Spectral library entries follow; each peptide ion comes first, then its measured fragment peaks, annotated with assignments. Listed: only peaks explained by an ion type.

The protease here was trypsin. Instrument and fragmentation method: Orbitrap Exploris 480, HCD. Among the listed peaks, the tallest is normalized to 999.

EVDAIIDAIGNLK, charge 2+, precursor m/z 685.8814
- 102.0549=226 <a1>
- 129.1020=500 <y1-H2O>
- 147.1126=374 <y1>
- 201.1229=769 <a2>
- 211.1071=222 <b2-H2O>
- 229.1161=243 <b2>
- 326.1324=357 <b3-H2O>
- 397.1692=363 <b4-H2O>
- 415.1807=321 <b4>
- 431.2575=244 <y4>
- 544.3495=198 <y5>
- 615.3849=174 <y6>
- 730.4091=479 <y7>
- 843.4930=999 <y8>
- 956.5828=379 <y9>
- 1142.6372=469 <y11>
Estimated probability: 0.99

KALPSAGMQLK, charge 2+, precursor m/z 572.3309
- 101.0709=96 <imm Q>
- 101.1073=95 <a1>
- 129.1021=704 <y1-H2O>
- 130.0863=85 <y1-NH3>
- 147.1126=180 <y1>
- 183.1128=50 <b2-NH3>
- 200.1390=81 <b2>
- 295.2126=135 <b3-H2O>
- 296.1937=51 <b3-NH3>
- 313.2231=223 <b3>
- 416.2208=114 <y8++>
- 472.7647=58 <y9++>
- 563.8124=173 <precursor-NH3++>
- 576.3223=50 <y5>
- 647.3550=48 <y6>
- 734.3863=90 <y7>
- 813.4200=58 <y8-H2O>
- 831.4363=999 <y8>
- 884.4690=70 <b9>
- 944.5231=152 <y9>
- 1015.5560=179 <y10>
Estimated probability: 0.99

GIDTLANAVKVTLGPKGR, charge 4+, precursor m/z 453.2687
- 143.1176=999 <a2>
- 171.1124=182 <b2>
- 175.1183=68 <y1>
- 257.1236=48 <int ANA>
- 414.2576=62 <y8++>
- 437.6008=103 <y13+++>
- 475.2973=158 <y14+++>
- 478.3062=68 <y9++>
- 508.9771=69 <y15+++>
- 514.3116=126 <y5>
- 527.8411=62 <y10++>
- 547.3168=211 <y16+++>
- 620.3792=213 <y12++>
- 647.3879=54 <y13-NH3++>
- 655.8978=410 <y13++>
- 712.4407=173 <y14++>
- 728.4405=100 <y7>
- 827.5067=76 <y8>
- 955.6026=66 <y9>
Estimated probability: 0.99

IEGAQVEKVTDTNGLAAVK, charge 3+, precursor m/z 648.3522
- 101.0707=86 <imm Q>
- 102.0547=59 <imm E>
- 129.1020=403 <y1-H2O>
- 147.1125=110 <y1>
- 215.1385=999 <a2>
- 243.1333=271 <b2>
- 257.1239=74 <int GAQ>
- 300.1547=84 <b3>
- 317.2179=64 <y3>
- 722.9013=73 <y14++>
- 773.4514=94 <y8>
- 778.4244=73 <y15-NH3++>
- 786.9327=68 <y15++>
- 842.4513=60 <y17-NH3++>
- 850.9614=570 <y17++>
- 888.4789=83 <y9>
- 906.4832=86 <y18-H2O++>
- 915.4827=342 <y18++>
- 989.5258=197 <y10>
- 1088.5924=121 <y11>
- 1216.6879=67 <y12>
- 1345.7310=60 <y13>
Estimated probability: 0.98

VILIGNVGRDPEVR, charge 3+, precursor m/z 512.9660
- 175.1186=103 <y1>
- 185.1644=508 <a2>
- 213.1594=247 <b2>
- 274.1865=174 <y2>
- 326.2420=47 <b3>
- 500.2818=351 <y4>
- 549.7847=262 <y10++>
- 606.3270=347 <y11++>
- 662.8691=999 <y12++>
- 719.4112=117 <y13++>
Estimated probability: 0.99

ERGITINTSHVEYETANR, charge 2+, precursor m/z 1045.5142
- 175.1185=69 <y1>
- 269.1236=18 <b2-NH3>
- 286.1496=33 <b2>
- 461.2451=75 <y4>
- 557.2968=21 <b5>
- 753.3480=71 <y6>
- 892.4479=33 <b16-H2O++>
- 955.4902=23 <b9-NH3>
- 958.4678=17 <b17++>
- 972.4833=37 <y17-NH3++>
- 980.9947=161 <y17++>
- 981.4719=228 <y8>
- 1036.5154=633 <precursor-H2O++>
- 1037.0054=999 <precursor-NH3++>
- 1306.6062=20 <y11>
- 1337.6672=52 <b12>
- 1420.6617=19 <y12>
- 1533.7385=18 <y13>
- 1629.7772=39 <b14>
- 1804.8715=25 <y16>
- 1915.9346=28 <b17>
Estimated probability: 0.99